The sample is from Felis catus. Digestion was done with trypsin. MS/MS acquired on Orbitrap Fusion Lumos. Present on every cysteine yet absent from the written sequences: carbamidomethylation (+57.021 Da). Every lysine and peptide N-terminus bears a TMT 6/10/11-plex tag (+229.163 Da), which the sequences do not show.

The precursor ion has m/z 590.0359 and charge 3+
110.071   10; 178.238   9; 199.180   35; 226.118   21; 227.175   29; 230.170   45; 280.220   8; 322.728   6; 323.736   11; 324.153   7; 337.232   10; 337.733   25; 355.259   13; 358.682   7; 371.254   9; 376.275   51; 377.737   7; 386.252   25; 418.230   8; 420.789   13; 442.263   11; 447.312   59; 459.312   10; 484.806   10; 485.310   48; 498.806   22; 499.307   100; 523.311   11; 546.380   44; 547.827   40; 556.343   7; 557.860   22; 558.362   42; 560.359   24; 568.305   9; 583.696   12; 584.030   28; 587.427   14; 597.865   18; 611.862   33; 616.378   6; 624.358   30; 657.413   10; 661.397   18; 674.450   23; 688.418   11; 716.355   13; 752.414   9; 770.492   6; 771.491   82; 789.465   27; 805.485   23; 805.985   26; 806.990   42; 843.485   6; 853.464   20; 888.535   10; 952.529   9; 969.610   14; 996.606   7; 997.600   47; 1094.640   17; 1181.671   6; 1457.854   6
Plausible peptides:
1. KSPPEPQVAK	0.99
Theoretical neutral mass: 1767.0863 Da
Error: -0.2 ppm
Share of listed intensity explained: 46%
Bond coverage: 6 of 9
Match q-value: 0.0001
Protein match: NADH-cytochrome b5 reductase (CYB5R1, A0ABI7XJ57)
Protein positions: 168-177
Protein's organism: Felis catus
Interpreted peaks:
- y1, 376.275
- y2, 447.312
- y3, 546.380
- y5, 771.491
- y5 2+, 386.252
- y9, 1181.671
- b1, 587.427
- b2 2+, 337.733
- b5, 997.600
- b5 2+, 499.307
- b7 2+, 611.862
- b8 2+, 661.397
- y4-NH3, 657.413
- y5-NH3 2+, 377.737
- a5, 969.610
- precursor-H2O 3+, 584.030
- PQ internal, 226.118
- PPE internal, 324.153
- tag ion, 230.170